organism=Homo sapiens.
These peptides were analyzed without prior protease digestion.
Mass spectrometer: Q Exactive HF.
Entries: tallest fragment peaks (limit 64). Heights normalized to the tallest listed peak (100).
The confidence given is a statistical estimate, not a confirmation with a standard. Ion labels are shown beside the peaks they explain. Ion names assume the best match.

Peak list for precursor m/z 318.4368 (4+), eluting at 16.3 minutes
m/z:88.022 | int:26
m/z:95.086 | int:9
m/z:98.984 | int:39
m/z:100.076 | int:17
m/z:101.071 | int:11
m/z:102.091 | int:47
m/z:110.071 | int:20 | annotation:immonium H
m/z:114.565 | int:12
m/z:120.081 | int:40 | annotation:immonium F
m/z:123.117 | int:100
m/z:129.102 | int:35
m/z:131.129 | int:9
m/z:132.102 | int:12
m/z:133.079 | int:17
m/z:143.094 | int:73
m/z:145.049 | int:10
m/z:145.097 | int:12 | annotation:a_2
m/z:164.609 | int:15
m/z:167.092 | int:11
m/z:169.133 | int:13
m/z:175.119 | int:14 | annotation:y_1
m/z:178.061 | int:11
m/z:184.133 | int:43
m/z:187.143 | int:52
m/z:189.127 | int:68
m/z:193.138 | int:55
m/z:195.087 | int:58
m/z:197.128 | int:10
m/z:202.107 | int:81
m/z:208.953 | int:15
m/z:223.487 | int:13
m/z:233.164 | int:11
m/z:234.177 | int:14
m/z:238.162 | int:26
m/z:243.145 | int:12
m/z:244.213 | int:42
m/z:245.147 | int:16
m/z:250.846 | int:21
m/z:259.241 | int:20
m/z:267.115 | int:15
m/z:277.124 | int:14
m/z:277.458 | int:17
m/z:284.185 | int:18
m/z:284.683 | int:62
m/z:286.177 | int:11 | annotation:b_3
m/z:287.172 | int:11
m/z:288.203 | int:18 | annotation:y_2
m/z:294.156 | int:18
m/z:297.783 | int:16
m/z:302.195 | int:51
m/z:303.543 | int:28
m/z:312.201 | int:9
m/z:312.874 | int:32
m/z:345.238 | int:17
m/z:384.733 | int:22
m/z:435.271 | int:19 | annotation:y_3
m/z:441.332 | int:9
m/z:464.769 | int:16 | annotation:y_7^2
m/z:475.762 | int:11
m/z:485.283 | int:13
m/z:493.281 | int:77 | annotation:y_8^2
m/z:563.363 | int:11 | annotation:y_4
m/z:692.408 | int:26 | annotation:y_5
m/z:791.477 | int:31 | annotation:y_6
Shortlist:
1. ATIGHVEKFLR: 0.99
Modified residues: none
Molecular formula: C58H95N17O15
Backbone bonds with an ion: 8 of 10
Organism: Homo sapiens